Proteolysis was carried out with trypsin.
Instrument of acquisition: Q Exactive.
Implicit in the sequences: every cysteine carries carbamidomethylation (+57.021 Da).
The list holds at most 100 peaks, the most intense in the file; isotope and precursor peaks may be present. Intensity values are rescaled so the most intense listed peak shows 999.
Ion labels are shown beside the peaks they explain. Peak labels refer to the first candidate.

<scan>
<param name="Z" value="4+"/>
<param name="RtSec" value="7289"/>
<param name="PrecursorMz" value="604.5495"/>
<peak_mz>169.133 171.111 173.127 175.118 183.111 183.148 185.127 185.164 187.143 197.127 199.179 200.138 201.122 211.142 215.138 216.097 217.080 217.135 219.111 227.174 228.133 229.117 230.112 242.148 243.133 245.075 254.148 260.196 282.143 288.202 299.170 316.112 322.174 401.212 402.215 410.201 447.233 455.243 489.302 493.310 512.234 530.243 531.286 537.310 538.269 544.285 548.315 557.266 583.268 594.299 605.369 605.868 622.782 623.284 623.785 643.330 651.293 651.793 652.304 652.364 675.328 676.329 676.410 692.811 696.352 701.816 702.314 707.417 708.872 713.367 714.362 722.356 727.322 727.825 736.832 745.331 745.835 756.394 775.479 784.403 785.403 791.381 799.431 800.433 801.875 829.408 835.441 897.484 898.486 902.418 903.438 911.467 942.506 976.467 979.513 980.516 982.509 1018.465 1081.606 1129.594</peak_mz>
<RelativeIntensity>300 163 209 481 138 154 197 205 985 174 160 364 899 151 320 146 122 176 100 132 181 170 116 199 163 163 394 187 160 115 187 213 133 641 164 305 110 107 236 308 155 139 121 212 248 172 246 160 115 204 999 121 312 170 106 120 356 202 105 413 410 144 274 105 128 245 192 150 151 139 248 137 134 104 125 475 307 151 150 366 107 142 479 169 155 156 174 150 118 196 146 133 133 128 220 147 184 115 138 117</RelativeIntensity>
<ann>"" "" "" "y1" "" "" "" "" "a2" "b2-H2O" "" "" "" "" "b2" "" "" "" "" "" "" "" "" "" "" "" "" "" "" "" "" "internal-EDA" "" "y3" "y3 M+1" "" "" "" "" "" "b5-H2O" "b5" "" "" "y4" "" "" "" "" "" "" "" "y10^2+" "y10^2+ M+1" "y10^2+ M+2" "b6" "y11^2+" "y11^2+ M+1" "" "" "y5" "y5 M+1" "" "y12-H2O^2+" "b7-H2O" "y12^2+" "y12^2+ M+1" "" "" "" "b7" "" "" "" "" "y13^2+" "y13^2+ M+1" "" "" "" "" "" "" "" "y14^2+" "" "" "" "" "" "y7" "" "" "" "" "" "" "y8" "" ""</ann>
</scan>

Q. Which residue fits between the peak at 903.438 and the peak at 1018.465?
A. Gap 115.027: aspartate (D), residue mass 115.027.

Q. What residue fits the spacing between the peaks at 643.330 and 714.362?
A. The residue matching the gap of 71.032 is alanine (A), residue mass 71.037.

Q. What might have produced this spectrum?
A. TIEDAIAVLSTGPEDLDHHPER (confident, 99%)

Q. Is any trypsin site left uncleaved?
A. The peptide contains none.

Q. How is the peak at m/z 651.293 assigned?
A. At m/z 651.293 the ion is y11^2+, which denotes the last 11 residues (GPEDLDHHPER), charge 2+.

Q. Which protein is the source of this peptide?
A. Coiled-coil domain containing 124 (CCDC124, A0A671UEC0), residues 146 to 167.

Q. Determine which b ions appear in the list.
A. b2, b5, b6 and b7.